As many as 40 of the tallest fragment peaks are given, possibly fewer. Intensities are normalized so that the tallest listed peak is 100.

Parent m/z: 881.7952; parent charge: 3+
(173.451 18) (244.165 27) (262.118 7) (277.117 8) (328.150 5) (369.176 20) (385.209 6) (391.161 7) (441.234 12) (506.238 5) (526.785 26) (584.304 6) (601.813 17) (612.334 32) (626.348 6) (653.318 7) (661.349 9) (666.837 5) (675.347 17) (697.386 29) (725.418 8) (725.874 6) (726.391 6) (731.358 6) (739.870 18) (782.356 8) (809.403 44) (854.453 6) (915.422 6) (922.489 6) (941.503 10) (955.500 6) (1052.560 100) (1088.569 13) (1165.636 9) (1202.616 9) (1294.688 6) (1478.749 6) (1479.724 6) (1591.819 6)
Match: APTK[Carboxymethyl]QLPFFNFEIPTELPGVDPK (prob. 0.50)
Neutral mass: 2642.364 Da
What each peak is: 244.17 = y2, 262.12 = internal-FN, 277.12 = internal-FE, 328.15 = internal-PTE, 369.18 = internal-PGVD, 385.21 = internal-PTK[Carboxymethyl], 391.16 = internal-NFE, 441.23 = y4-NH3, 506.24 = internal-PFFN, 526.79 = y10(2+), 584.30 = b5, 601.81 = b10(2+), 612.33 = y6, 626.35 = internal-PTK[Carboxymethyl]QL, 666.84 = b11-NH3(2+), 675.35 = b11(2+), 697.39 = b6, 725.42 = y7, 731.36 = b12-NH3(2+), 739.87 = b12(2+), 854.45 = y8, 941.50 = b8, 955.50 = y9, 1052.56 = y10, 1088.57 = b9, 1165.64 = y11, 1202.62 = b10, 1294.69 = y12, 1591.82 = b13

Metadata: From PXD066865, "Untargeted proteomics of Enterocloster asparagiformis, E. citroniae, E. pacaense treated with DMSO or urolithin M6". Anaerobic cultures treated 4 h with 50 µM urolithin M6 or DMSO; cells pelleted, PBS-washed, sonicated in Tris/NaCl lysis buffer with protease inhibitors; soluble proteins analysed by untargeted LC-MS/MS on an Orbitrap Fusion. Proteins were cut into peptides with trypsin. Note that the instrument was Orbitrap Fusion.